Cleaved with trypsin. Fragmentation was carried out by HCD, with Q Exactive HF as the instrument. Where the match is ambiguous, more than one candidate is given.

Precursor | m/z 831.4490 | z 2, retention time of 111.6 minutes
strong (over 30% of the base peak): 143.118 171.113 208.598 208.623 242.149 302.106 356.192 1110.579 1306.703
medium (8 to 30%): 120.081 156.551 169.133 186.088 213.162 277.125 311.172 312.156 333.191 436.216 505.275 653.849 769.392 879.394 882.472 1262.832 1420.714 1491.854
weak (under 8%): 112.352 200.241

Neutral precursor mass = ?
Result 1660.883 Da; calc: (m/z − 1.00728) × 2.

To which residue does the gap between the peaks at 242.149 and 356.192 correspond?
A difference of 114.043 is observed; it matches asparagine (N), residue mass 114.043.

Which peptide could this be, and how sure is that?
VAANPVDILTYATWK (prob. 99%)

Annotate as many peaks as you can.
y2 (333.191) | y4 (505.275) | y6 (769.392) | y7 (882.472) | y9 (1110.579) | y11 (1306.703) | y11²⁺ (653.849) | b2 (171.113) | b3 (242.149) | b4 (356.192) | b5-NH3 (436.216) | a2 (143.118) | int AN (186.088) | int NPV (311.172) | int PVD (312.156)

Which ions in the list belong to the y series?
y2, y4, y6, y7, y9 and y11.

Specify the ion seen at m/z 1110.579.
The ion y9 gives the peak at m/z 1110.579; it corresponds to the last 9 residues (DILTYATWK), charge 1+.